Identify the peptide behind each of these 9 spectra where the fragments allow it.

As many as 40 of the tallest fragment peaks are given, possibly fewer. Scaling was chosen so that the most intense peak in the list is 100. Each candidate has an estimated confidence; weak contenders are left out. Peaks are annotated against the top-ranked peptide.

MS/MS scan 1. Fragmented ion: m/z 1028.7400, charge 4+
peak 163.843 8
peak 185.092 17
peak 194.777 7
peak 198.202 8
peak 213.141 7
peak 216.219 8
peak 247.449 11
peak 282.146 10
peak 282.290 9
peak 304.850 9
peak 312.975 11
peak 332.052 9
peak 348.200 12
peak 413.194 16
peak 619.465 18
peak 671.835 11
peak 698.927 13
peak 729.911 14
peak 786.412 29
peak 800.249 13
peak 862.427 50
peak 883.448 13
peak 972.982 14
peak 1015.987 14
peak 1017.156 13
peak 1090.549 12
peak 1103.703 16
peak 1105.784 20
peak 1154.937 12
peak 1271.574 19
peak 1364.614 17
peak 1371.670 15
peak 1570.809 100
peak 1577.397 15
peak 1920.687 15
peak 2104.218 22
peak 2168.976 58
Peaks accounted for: 862.427 y8, 1570.809 y15, 413.194 b3, 2168.976 b19, 282.146 internal PSP
Putative peptide: FQHPNTDM[Oxidation]LQEKPSSPSPMPSSTPSPSLNLGSTEEAIR isolated at M+1 (confidence 25%); FQHPNTDMLQEKPSSPSPM[Oxidation]PSSTPSPSLNLGSTEEAIR isolated at M+1 (confidence 10%); FQHPN[Deamidated]TDM[Oxidation]LQEKPSSPSPMPSSTPSPSLNLGSTEEAIR (confidence 10%); FQHPNTDM[Oxidation]LQEKPSSPSPMPSSTPSPSLN[Deamidated]LGSTEEAIR (confidence 5%); anything else (confidence 50%)

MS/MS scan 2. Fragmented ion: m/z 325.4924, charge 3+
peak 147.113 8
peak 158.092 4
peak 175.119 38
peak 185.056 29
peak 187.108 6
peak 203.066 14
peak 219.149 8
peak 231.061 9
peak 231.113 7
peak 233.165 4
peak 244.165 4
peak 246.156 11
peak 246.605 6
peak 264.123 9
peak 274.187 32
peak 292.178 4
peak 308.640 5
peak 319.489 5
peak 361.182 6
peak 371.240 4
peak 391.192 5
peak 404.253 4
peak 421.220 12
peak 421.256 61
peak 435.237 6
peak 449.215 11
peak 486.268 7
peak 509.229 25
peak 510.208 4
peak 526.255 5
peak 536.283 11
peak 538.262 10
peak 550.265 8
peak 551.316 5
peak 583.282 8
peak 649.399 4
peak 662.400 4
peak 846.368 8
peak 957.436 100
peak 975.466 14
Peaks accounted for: no ion series assigned
Putative peptide: no peptide assigned

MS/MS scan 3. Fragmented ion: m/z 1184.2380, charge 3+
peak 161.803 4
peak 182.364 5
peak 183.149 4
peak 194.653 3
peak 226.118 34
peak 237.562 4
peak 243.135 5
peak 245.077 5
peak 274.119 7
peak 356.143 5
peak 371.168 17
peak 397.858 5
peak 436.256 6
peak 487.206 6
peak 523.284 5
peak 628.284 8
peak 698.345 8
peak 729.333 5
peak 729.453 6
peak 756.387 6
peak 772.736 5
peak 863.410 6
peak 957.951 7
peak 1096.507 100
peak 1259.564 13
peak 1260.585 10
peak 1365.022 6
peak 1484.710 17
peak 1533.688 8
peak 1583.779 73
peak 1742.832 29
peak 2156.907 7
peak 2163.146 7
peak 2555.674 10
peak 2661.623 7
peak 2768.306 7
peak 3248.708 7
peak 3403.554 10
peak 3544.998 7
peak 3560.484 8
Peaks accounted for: 371.168 y3, 628.284 y5, 1096.507 y9, 1259.564 y10, 1742.832 y14, 243.135 b2, 487.206 b4, 729.333 b6, 1484.710 b13, 1583.779 b14, 863.410 y14-NH3^2, 226.118 internal PQ, 245.077 internal ED, 274.119 internal SW, 356.143 internal PEE, 436.256 internal PQPL
Putative peptide: ELEDLEVDGQKVEVPQPLSWYPEELAWHTN (confidence 90%)
PTMs: none
Share of listed intensity explained: 68%
Backbone bonds with an ion: 10 of 29
Order taken from the database: E1-L2, E3-D4, L5-E6, V7-E13, P15-Q16, P17-W20, P22-L25, A26-W27, H28-N30

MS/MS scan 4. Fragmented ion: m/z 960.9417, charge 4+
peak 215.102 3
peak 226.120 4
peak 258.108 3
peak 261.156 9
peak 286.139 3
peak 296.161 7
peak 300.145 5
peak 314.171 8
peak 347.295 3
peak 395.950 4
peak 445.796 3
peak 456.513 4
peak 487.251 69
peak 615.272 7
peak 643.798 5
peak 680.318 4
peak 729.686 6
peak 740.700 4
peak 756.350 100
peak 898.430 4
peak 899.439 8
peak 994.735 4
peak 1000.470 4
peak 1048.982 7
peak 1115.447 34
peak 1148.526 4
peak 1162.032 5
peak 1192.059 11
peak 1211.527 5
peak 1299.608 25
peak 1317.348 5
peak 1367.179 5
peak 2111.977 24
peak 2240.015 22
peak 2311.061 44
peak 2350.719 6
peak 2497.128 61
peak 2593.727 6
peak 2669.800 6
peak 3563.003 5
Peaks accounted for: 261.156 y2, 487.251 y4, 756.350 y7, 314.171 b3, 1115.447 b10, 296.161 b3-H2O, 215.102 internal VD, 258.108 internal EQ, 286.139 internal VDA
Putative peptide: EIAEQADEDNIVDAAENNSGEQRPM[Oxidation]EIVPGDPENK isolated at M+1 (confidence 55%); anything else (confidence 45%)

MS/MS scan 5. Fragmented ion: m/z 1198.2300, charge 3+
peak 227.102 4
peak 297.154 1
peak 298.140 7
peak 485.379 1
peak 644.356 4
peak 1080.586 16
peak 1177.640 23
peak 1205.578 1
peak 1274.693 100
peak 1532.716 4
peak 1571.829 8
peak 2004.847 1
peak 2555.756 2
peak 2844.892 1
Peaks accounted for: 644.356 y6, 1080.586 y10, 1177.640 y11, 1274.693 y12, 1571.829 y15, 2004.847 b18-NH3, 227.102 internal PE, 298.140 internal PEA
Putative peptide: QNTETMEATTQQDVDTDLPEAPPPPLEPAVMAR (confidence 60%); anything else (confidence 40%)

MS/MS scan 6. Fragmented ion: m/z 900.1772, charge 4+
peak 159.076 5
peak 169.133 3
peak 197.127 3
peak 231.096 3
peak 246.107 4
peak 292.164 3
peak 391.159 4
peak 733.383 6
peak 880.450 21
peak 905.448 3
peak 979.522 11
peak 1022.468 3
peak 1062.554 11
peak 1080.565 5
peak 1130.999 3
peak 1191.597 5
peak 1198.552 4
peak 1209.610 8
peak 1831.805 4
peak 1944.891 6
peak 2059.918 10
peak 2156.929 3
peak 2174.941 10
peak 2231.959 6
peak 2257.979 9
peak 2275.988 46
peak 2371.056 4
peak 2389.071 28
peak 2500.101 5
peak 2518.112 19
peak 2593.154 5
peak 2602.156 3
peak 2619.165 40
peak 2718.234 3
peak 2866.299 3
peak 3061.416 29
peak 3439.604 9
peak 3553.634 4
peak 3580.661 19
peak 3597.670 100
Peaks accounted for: 905.448 y8, 1831.805 y15, 1944.891 y16, 2059.918 y17, 2174.941 y18, 2275.988 y19, 2389.071 y20, 2518.112 y21, 2619.165 y22, 2718.234 y23, 3061.416 y26, 3439.604 y29, 159.076 b2, 246.107 b3, 733.383 b7, 880.450 b8, 979.522 b9, 1080.565 b10, 1209.610 b11, 2156.929 y18-H2O, 2257.979 y19-H2O, 2371.056 y20-H2O, 2500.101 y21-H2O, 2602.156 y22-NH3, 391.159 b4-H2O, 1062.554 b10-H2O, 1191.597 b11-H2O, 3597.670 precursor, 169.133 internal PV-CO, 197.127 internal PV, 231.096 internal TE, 292.164 internal YK
Putative peptide: SASYKPVFVTEITDDLHFYVQDVETGTQLEK, carrying a calcium ion in place of two protons (+37.947 Da) at an undetermined site (confidence 40%); anything else (confidence 60%)

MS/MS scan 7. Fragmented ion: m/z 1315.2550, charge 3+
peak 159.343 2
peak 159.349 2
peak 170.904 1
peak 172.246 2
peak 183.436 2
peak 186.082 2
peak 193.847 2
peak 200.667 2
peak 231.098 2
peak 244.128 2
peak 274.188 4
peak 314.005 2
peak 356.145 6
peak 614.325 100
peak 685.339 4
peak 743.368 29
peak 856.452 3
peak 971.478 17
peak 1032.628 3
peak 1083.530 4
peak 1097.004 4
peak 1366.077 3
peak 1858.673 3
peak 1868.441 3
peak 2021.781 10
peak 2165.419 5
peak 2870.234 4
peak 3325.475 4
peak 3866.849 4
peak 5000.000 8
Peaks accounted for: 274.188 y2, 614.325 y5, 743.368 y6, 856.452 y7, 971.478 y8, 685.339 b6, 1083.530 b10, 231.098 a2, 356.145 internal PEE
Putative peptide: EELAELAQQANPEEIQLGEDEDEDEM[Oxidation]DLEPNEVR isolated at M+1 (confidence 55%); anything else (confidence 45%)

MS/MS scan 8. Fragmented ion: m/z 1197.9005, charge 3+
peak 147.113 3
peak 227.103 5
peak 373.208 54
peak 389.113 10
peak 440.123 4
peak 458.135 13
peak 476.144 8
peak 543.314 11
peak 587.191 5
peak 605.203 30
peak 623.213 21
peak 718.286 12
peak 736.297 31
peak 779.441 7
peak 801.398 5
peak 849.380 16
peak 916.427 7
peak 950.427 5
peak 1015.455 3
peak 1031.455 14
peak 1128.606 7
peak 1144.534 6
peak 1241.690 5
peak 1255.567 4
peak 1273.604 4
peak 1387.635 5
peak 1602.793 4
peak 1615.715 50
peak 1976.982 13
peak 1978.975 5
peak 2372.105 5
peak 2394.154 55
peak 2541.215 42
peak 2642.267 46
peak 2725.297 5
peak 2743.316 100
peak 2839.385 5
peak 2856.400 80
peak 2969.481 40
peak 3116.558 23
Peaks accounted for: 147.113 y1, 373.208 y3, 543.314 y5, 2541.215 y22, 2642.267 y23, 2743.316 y24, 2856.400 y25, 2969.481 y26, 3116.558 y27, 2725.297 y24-H2O, 2839.385 y25-NH3, 227.103 internal EP
Putative peptide: C[+71.0371]GDGAFLLTTTPRPVIVEPMEQFDDEDGLPEK isolated at M+1 (confidence 90%)

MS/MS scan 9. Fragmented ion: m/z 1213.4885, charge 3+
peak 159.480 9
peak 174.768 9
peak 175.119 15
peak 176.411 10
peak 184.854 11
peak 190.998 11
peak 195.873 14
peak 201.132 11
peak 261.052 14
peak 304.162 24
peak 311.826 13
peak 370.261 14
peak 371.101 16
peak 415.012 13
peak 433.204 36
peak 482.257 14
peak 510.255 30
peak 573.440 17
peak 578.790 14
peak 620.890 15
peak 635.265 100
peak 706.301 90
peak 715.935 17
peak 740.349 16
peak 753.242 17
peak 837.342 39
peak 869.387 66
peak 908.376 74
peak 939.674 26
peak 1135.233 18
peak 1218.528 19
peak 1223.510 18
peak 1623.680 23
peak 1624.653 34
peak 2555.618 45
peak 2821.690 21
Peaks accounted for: 175.119 y1, 304.162 y2, 433.204 y3, 635.265 y5, 706.301 y6, 837.342 y7, 908.376 y8, 1223.510 y10, 1623.680 y14, 740.349 b7, 869.387 b8, 510.255 internal PPSVE
Putative peptide: EETPPSVEPEEEEDTEDAGLDDWEAMASDEER isolated at M+2 (confidence 90%)
PTMs: none
Share of listed intensity explained: 57%
Backbone bonds with an ion: 11 of 31
Order taken from the database: E1-V7, P9-A18, G19-D22, W23-E24, S28-D29

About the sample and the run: The sample material stems from Mus musculus. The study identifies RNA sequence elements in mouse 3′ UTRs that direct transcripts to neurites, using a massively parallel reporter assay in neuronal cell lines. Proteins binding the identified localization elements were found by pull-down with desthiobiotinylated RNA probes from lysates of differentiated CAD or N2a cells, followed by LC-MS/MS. Desthiobiotinylated in vitro transcribed RNA probes on streptavidin beads incubated with differentiated CAD or N2a cell lysate; eluates TCA-precipitated, microwave-assisted trypsin digestion; nanoAcquity UPLC with Q Exactive, HCD; MaxQuant label-free. Proteins were digested with trypsin. For these measurements the instrument was Q Exactive HF. Where isotope peaks gave a fragment's charge, it was converted to its singly charged m/z.